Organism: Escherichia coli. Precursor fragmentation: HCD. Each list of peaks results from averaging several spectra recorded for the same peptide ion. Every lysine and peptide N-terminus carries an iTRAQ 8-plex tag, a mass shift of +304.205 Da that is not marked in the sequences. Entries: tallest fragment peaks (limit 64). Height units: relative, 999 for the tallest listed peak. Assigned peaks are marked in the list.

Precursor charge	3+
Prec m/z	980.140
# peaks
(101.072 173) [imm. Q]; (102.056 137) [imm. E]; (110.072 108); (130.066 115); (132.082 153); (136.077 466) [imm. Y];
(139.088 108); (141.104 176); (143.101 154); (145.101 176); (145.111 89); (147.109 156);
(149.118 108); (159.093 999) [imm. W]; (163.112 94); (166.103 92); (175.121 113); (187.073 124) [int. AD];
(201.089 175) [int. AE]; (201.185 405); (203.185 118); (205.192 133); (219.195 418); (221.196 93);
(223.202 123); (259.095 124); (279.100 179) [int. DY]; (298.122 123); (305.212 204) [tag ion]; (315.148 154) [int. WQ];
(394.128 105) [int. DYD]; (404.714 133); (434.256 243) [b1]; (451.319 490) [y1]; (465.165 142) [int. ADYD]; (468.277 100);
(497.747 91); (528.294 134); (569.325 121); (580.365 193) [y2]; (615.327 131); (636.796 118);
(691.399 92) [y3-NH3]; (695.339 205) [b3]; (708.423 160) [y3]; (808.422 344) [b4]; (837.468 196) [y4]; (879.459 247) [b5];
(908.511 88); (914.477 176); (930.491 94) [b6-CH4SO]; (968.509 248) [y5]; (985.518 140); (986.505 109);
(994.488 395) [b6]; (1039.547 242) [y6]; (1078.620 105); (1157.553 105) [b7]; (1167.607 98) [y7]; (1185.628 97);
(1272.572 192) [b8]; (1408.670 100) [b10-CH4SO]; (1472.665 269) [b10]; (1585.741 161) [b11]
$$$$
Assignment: EM[+15.9949]NIADYDAELWQAMEQEK
Confidence: 0.99
PTMs: oxidation on M2; Theoretical neutral mass: 2937.3986 Da; Cleavages seen: 16 of 18; Order not fixed by the main ion series: M2-N3, A9-E10